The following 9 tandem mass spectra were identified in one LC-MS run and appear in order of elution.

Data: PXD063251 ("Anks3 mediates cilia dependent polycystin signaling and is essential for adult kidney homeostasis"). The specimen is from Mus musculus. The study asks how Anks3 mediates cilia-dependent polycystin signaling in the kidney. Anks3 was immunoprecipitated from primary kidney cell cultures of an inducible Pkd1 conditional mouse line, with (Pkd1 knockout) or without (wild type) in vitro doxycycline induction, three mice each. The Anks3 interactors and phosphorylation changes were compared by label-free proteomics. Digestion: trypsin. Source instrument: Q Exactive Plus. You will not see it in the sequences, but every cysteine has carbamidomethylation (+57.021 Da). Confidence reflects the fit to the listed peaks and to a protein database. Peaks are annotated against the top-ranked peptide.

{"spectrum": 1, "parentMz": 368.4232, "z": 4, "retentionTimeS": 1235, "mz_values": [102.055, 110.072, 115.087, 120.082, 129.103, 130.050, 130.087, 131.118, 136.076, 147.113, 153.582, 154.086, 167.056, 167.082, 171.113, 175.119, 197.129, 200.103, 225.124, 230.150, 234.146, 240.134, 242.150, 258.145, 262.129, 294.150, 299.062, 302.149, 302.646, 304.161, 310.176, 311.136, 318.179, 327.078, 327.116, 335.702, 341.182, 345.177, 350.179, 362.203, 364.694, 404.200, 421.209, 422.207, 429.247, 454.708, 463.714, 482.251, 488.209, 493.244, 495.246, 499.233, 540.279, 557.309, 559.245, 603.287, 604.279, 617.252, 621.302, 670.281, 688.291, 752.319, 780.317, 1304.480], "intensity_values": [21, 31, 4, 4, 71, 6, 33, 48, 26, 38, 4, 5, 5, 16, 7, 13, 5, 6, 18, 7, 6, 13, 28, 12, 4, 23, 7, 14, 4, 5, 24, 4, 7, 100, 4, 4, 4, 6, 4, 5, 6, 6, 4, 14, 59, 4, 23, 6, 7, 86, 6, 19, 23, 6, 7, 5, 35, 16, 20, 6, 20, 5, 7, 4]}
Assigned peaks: 147.113 is y1, 310.176 is y2, 463.714 is y7^2, 499.233 is y8^2, 258.145 is b2, 345.177 is b3, 129.103 is y1-H2O, 130.087 is y1-NH3, 421.209 is y3-H2O, 454.708 is y7-H2O^2, 240.134 is b2-H2O, 230.150 is a2, 488.209 is SRED internal, 102.055 is immonium E, 136.076 is immonium Y
Rank 1: KESEASREDEYK [99%]
Molecular formula: C60H95N17O26
Precursor error: +0.2 ppm
Share of listed intensity explained: 30%
Backbone bonds with an ion: 6 of 11
Protein match: Protein phosphatase 1 regulatory subunit 12A (Ppp1r12a, Q9DBR7)
Protein positions: 742-753
Taxon: Mus musculus
Order taken from the database: K1-E2, S6-E10

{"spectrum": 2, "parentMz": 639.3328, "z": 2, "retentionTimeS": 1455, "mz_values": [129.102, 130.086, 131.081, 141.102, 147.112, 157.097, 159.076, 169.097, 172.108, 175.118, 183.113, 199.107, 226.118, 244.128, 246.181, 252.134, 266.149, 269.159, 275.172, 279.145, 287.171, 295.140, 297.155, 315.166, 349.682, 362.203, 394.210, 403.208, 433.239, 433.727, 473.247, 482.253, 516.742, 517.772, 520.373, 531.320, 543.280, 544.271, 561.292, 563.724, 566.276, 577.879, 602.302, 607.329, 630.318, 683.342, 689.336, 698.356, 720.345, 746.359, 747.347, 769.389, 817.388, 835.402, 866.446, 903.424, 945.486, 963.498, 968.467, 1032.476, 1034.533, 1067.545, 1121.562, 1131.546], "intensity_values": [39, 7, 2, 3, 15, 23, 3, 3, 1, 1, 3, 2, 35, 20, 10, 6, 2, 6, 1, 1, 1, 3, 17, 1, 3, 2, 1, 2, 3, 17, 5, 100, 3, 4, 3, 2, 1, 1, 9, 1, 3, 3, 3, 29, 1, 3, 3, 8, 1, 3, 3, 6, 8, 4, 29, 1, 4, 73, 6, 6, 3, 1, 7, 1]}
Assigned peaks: 147.112 is y1, 275.172 is y3, 362.203 is y4, 433.239 is y5, 561.292 is y6, 698.356 is y7, 349.682 is y7^2, 769.389 is y8, 866.446 is y9, 433.727 is y9^2, 963.498 is y10, 482.253 is y10^2, 1034.533 is y11, 517.772 is y11^2, 1121.562 is y12, 157.097 is b2, 244.128 is b3, 315.166 is b4, 1131.546 is b13, 566.276 is b13^2, 130.086 is y1-NH3, 544.271 is y6-NH3, 945.486 is y10-H2O, 473.247 is y10-H2O^2, 602.302 is y13-NH3^2, 226.118 is b3-H2O, 297.155 is b4-H2O, 394.210 is b5-H2O, 129.102 is a2, 287.171 is a4, 131.081 is SA-CO internal, 141.102 is AP-CO internal, 159.076 is SA internal, 169.097 is AP internal, 266.149 is APP internal, 403.208 is PPAH internal
Rank 1: GVSAPPAHQASGAK [99%]
Molecular formula: C54H88N18O18
Precursor error: -1.1 ppm
Share of listed intensity explained: 80%
Backbone bonds with an ion: 11 of 13
Protein match: Sorting nexin (Snx18, Q8C788)
Protein positions: 198-211
Taxon: Mus musculus
Order taken from the database: G1-V2, G12-A13

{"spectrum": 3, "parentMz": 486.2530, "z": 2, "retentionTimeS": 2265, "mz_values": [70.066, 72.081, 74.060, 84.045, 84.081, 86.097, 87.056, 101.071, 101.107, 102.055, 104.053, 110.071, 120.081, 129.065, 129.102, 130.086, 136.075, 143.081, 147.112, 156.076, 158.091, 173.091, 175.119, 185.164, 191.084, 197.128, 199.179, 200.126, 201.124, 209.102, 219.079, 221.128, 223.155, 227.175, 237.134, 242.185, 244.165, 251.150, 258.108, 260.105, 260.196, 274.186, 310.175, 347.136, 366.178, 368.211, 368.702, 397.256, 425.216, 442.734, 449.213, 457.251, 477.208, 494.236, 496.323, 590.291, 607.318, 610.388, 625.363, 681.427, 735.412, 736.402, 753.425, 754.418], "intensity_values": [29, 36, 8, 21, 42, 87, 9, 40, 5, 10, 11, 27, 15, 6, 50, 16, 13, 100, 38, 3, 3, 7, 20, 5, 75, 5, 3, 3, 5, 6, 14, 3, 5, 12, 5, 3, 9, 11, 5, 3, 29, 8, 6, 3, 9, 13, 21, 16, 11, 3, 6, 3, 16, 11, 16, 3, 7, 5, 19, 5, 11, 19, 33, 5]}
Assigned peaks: 147.112 is y1, 260.196 is y2, 397.256 is y3, 496.323 is y4, 625.363 is y5, 753.425 is y6, 442.734 is y7^2, 219.079 is b2, 347.136 is b3, 129.102 is y1-H2O, 130.086 is y1-NH3, 242.185 is y2-H2O, 735.412 is y6-H2O, 736.402 is y6-NH3, 368.211 is y6-H2O^2, 368.702 is y6-NH3^2, 191.084 is a2, 223.155 is HI-CO internal, 237.134 is VH internal, 251.150 is HI internal, 258.108 is QE internal, 260.105 is MQ internal, 366.178 is EVH internal, 494.236 is QEVH internal, 72.081 is immonium V, 84.045 is immonium E-H2O, 84.081 is immonium K-NH3, 86.097 is immonium L/I, 101.071 is immonium Q, 101.107 is immonium K, 102.055 is immonium E, 104.053 is immonium M, 110.071 is immonium H
Rank 1: SMQEVHIK [99%]
Molecular formula: C41H70N12O13S
Precursor error: +0.9 ppm
Share of listed intensity explained: 68%
Backbone bonds with an ion: 7 of 7
Protein match: Zinc finger CCCH domain-containing protein 11A (Zc3h11a, Q6NZF1)
Protein positions: 441-448
Taxon: Mus musculus
Order taken from the database: none

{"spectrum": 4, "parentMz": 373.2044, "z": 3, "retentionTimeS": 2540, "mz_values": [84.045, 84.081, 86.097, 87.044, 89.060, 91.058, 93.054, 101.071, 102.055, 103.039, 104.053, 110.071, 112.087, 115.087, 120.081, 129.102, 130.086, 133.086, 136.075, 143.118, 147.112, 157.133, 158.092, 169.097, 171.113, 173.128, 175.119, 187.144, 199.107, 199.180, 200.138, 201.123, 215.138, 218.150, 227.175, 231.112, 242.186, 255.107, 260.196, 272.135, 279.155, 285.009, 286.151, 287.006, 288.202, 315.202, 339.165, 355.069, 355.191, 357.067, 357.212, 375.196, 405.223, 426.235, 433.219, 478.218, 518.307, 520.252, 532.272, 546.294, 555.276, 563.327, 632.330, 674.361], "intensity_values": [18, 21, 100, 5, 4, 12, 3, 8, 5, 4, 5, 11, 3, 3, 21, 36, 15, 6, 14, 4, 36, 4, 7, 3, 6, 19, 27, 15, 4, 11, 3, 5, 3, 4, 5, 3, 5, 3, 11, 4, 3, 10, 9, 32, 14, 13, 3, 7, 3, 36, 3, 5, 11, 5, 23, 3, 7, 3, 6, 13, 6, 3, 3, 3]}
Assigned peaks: 147.112 is y1, 218.150 is y2, 315.202 is y3, 286.151 is b2, 433.219 is b3, 674.361 is b5, 129.102 is y1-H2O, 130.086 is y1-NH3, 200.138 is y2-H2O, 201.123 is y2-NH3, 426.235 is y4-H2O, 555.276 is y5-NH3, 405.223 is a3, 84.045 is immonium E-H2O, 84.081 is immonium K-NH3, 86.097 is immonium L/I, 101.071 is immonium Q, 102.055 is immonium E, 112.087 is immonium R-NH3, 120.081 is immonium F
Rank 1: REFIQEPAK [99%]
Molecular formula: C50H80N14O15
Precursor error: -1.2 ppm
Share of listed intensity explained: 49%
Backbone bonds with an ion: 6 of 8
Protein match: Protein arginine N-methyltransferase 5 (Prmt5, Q8CIG8)
Protein positions: 52-60
Taxon: Mus musculus
Order taken from the database: R1-E2, I4-Q5

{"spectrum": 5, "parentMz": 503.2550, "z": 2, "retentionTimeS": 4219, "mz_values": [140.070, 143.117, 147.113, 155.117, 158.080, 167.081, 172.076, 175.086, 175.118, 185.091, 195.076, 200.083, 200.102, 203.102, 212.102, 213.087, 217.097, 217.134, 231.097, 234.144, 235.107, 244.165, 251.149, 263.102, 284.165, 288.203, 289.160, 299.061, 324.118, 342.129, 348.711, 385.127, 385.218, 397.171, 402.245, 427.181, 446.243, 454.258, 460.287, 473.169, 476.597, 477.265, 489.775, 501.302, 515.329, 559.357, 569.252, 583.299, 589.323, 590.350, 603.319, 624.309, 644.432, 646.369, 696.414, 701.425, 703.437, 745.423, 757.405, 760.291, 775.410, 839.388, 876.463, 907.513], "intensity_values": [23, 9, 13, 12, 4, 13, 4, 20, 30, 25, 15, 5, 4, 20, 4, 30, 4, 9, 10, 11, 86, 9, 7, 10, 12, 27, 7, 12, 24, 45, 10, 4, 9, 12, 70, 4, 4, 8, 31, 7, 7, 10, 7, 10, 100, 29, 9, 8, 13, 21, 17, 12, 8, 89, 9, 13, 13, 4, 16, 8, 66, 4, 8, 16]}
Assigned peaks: 175.118 is y1, 288.203 is y2, 402.245 is y3, 515.329 is y4, 646.369 is y5, 775.410 is y6, 876.463 is y7, 231.097 is b2, 385.218 is y3-NH3, 757.405 is y6-H2O, 213.087 is b2-H2O, 342.129 is b3-H2O, 473.169 is b4-H2O, 203.102 is a2
Rank 1: ETEMLNLR [99%]
Molecular formula: C41H72N12O15S
Precursor error: -0.6 ppm
Share of listed intensity explained: 45%
Backbone bonds with an ion: 7 of 7
Protein match: Putative RNA polymerase II subunit B1 CTD phosphatase Rpap2 (Rpap2, Q8VC34)
Protein positions: 456-463
Taxon: Mus musculus
Order taken from the database: none

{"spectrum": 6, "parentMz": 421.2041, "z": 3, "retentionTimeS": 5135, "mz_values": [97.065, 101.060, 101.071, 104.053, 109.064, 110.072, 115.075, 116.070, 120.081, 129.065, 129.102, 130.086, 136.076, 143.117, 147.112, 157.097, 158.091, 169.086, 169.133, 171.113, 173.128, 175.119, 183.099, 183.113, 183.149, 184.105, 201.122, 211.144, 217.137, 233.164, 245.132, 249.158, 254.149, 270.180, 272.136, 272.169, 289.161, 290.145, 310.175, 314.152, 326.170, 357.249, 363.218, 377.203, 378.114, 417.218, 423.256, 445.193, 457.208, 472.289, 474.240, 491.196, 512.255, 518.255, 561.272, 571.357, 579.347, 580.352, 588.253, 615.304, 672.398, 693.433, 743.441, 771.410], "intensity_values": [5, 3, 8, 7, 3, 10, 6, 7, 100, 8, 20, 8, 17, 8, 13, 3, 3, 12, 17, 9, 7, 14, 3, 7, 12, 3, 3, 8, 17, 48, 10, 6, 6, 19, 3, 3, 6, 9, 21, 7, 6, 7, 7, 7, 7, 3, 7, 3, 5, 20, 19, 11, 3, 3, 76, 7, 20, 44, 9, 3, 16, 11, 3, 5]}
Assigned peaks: 175.119 is y1, 289.161 is y2, 417.218 is y3, 474.240 is y4, 561.272 is y5, 771.410 is y7, 245.132 is b2, 491.196 is b4, 588.253 is b5, 158.091 is y1-NH3, 272.136 is y2-NH3, 457.208 is y4-NH3, 377.203 is y7-H2O^2, 217.137 is a2, 326.170 is DPL internal, 378.114 is MMD internal, 101.071 is immonium Q, 104.053 is immonium M
Rank 1: LMMDPLSGQNR [99%]
Molecular formula: C51H88N16O17S2
Precursor error: -4.0 ppm
Share of listed intensity explained: 28%
Backbone bonds with an ion: 8 of 10
Protein match: Heterogeneous nuclear ribonucleoprotein Q (Hnrnpr, Q8VHM5)
Protein positions: 196-206
Taxon: Mus musculus
Order taken from the database: L1-M2, M3-D4

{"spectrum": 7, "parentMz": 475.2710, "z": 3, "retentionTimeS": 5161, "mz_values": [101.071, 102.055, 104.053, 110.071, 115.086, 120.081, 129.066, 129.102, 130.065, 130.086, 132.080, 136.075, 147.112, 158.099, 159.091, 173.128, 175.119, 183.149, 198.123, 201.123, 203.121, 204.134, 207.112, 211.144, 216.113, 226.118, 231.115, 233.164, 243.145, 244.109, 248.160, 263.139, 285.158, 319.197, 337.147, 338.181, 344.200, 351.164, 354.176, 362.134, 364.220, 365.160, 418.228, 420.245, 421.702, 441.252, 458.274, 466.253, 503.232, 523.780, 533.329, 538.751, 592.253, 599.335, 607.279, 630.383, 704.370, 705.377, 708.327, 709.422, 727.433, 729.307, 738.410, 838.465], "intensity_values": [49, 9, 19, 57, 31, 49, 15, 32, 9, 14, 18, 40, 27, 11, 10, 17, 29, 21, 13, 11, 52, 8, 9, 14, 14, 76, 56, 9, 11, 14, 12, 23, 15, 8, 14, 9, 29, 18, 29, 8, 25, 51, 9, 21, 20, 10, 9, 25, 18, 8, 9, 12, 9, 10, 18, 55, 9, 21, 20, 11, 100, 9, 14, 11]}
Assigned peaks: 147.112 is y1, 248.160 is y2, 319.197 is y3, 420.245 is y4, 533.329 is y5, 630.383 is y6, 727.433 is y7, 364.220 is y7^2, 231.115 is b2, 344.200 is b3, 441.252 is b4, 129.102 is y1-H2O, 130.086 is y1-NH3, 709.422 is y7-H2O, 838.465 is y8-NH3, 203.121 is a2, 354.176 is PQQ internal, 101.071 is immonium Q, 104.053 is immonium M
Rank 1: MVIPQQPPLTATK [99%]
Molecular formula: C64H110N16O18S
Precursor error: +0.5 ppm
Share of listed intensity explained: 40%
Backbone bonds with an ion: 10 of 12
Protein match: Lipoma-preferred partner homolog (Lpp, Q8BFW7)
Protein positions: 165-177
Taxon: Mus musculus
Order taken from the database: M1-V2

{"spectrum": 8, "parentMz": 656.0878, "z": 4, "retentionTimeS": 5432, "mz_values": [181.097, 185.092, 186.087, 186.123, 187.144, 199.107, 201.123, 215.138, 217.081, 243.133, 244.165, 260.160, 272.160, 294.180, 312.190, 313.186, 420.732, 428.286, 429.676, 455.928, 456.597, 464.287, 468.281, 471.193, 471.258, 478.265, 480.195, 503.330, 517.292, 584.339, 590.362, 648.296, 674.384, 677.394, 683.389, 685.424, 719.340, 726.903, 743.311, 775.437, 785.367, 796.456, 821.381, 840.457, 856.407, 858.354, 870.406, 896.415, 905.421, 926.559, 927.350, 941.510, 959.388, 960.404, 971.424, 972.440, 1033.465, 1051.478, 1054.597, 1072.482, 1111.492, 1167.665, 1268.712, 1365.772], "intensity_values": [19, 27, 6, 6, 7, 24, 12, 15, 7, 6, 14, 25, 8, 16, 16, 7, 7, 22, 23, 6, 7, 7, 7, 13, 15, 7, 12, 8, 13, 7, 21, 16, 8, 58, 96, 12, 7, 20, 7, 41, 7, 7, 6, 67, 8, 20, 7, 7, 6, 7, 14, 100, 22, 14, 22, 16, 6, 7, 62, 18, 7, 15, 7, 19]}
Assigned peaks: 503.330 is y4, 590.362 is y5, 677.394 is y6, 840.457 is y7, 420.732 is y7^2, 941.510 is y8, 471.258 is y8^2, 1054.597 is y9, 1167.665 is y10, 584.339 is y10^2, 1268.712 is y11, 1365.772 is y12, 683.389 is y12^2, 455.928 is y12^3, 726.903 is y13^2, 775.437 is y14^2, 517.292 is y14^3, 785.367 is b7, 856.407 is b8, 971.424 is b9, 1072.482 is b10, 674.384 is y12-H2O^2, 1051.478 is b20-NH3^2, 181.097 is TP-H2O internal, 185.092 is PS internal, 187.144 is TL-CO internal, 199.107 is TP internal, 201.123 is SL internal, 215.138 is TL internal, 217.081 is DT internal, 294.180 is PTL-H2O internal, 312.190 is PTL internal, 313.186 is PSK internal
Rank 1: IPSKDEDADTPSPTLLTYSSSLKR [99%]
Molecular formula: C113H185N29O42
Precursor error: -0.4 ppm
Share of listed intensity explained: 69%
Backbone bonds with an ion: 14 of 23
Protein match: Ladinin-1 (Lad1, P57016)
Protein positions: 356-379
Taxon: Mus musculus
Order taken from the database: I1-D7, S21-R24

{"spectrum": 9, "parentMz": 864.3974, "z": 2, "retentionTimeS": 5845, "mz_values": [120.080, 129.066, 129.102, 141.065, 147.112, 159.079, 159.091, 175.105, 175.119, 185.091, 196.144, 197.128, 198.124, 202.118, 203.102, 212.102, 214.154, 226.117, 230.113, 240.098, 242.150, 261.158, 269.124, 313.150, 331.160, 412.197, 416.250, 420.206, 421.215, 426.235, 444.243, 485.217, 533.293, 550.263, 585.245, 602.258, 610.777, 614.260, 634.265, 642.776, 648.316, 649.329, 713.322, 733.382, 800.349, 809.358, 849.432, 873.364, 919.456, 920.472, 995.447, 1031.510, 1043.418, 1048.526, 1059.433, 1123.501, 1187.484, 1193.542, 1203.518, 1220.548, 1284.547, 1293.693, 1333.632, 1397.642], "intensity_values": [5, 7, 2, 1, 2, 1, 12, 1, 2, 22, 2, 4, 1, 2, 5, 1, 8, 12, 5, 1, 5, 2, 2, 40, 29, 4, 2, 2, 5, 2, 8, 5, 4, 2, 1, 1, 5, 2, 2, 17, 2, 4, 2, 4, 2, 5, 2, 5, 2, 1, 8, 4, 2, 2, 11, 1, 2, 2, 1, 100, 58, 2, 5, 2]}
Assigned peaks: 175.119 is y1, 485.217 is y3, 614.260 is y4, 713.322 is y5, 873.364 is y6, 1059.433 is y7, 1187.484 is y8, 1284.547 is y9, 642.776 is y9^2, 1397.642 is y10, 203.102 is b2, 331.160 is b3, 444.243 is b4, 550.263 is y4-CH4SO, 649.329 is y5-CH4SO, 809.358 is y6-CH4SO, 1123.501 is y8-CH4SO, 585.245 is y8-H2O^2, 1220.548 is y9-CH4SO, 610.777 is y9-CH4SO^2, 634.265 is y9-NH3^2, 1333.632 is y10-CH4SO, 185.091 is b2-H2O, 313.150 is b3-H2O, 426.235 is b4-H2O, 175.105 is a2, 416.250 is a4, 198.124 is PQ-CO internal, 202.118 is TQ-CO internal, 212.102 is TQ-H2O internal, 214.154 is QI-CO internal, 226.117 is PQ internal, 230.113 is TQ internal, 242.150 is QI internal, 412.197 is PQW internal, 159.091 is immonium W
Rank 1: TTQIPQWCVEYM(+15.99)R [99%]
Molecular formula: C75H114N20O23S2
Precursor error: -0.3 ppm
Share of listed intensity explained: 84%
Backbone bonds with an ion: 10 of 12
Protein match: ATP-dependent RNA helicase DHX15 (Dhx15, O35286)
Protein positions: 167-179
Taxon: Mus musculus
Order taken from the database: Y11-M12